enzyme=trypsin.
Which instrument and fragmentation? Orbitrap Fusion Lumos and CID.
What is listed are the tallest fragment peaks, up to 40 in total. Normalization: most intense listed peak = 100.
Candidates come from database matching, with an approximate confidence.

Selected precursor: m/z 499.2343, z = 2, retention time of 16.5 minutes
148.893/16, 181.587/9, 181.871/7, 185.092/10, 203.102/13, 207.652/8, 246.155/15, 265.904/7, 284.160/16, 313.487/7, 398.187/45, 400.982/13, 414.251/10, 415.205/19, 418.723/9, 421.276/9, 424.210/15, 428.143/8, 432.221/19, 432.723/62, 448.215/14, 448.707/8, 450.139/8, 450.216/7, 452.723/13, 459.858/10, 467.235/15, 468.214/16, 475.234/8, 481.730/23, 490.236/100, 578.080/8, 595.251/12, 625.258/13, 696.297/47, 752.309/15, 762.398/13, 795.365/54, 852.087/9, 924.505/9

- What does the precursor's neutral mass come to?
  It comes to 996.454 Da, via (m/z − 1.00728) × 2.

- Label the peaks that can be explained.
  246.155 -> y2 | 448.215 -> y4 | 595.251 -> y5 | 696.297 -> y6 | 795.365 -> y7 | 398.187 -> y7^2+ | 448.707 -> y8^2+ | 203.102 -> b2 | 752.309 -> b7 | 185.092 -> b2-H2O | 284.160 -> b3-H2O | 467.235 -> p-CH4SO^2+

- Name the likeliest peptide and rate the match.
  TTVTM(ox)SDAR
Estimated confidence: near certain

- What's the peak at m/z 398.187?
  m/z 398.187 is labelled y7^2+, which refers to the last 7 residues (VTMSDAR), charge 2+.

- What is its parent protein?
  Uncharacterized protein (NVIE_021440, A0A060HSI9, Nitrososphaera viennensis), residues 60 to 68.

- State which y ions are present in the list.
  y2, y4, y5, y6, y7 and y8.

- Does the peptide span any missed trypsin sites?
  No site was missed.